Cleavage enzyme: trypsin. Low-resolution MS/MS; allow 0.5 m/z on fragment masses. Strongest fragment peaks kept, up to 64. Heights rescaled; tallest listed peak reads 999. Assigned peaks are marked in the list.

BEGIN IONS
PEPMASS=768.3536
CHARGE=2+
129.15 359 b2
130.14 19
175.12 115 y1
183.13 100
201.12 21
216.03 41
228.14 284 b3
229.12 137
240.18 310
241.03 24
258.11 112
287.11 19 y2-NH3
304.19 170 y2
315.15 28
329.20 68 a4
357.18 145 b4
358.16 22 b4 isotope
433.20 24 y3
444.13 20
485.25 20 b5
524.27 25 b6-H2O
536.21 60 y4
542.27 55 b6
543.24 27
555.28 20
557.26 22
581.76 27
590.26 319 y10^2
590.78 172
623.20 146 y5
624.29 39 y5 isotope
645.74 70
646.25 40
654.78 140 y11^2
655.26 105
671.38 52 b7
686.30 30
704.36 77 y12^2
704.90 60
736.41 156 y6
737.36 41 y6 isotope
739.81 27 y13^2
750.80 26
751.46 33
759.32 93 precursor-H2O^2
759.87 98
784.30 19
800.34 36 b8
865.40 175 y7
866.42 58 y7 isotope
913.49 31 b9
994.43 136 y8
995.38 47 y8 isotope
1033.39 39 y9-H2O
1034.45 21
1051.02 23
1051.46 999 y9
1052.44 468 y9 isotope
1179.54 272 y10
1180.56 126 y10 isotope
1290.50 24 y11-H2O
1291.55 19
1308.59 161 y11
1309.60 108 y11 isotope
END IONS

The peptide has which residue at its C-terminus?
Arginine, i.e. R.

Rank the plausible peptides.
GAVEKGEELSCEER - 0.99

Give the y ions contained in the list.
y1, y2, y3, y4, y5, y6, y7, y8, y9, y10, y11, y12 and y13.

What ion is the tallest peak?
At m/z 1051.46 the ion is y9, which denotes the last 9 residues (GEELSCEER), charge 1+.

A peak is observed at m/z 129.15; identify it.
Peak m/z 129.15 -> b2: the first 2 residues (GA), charge 1+.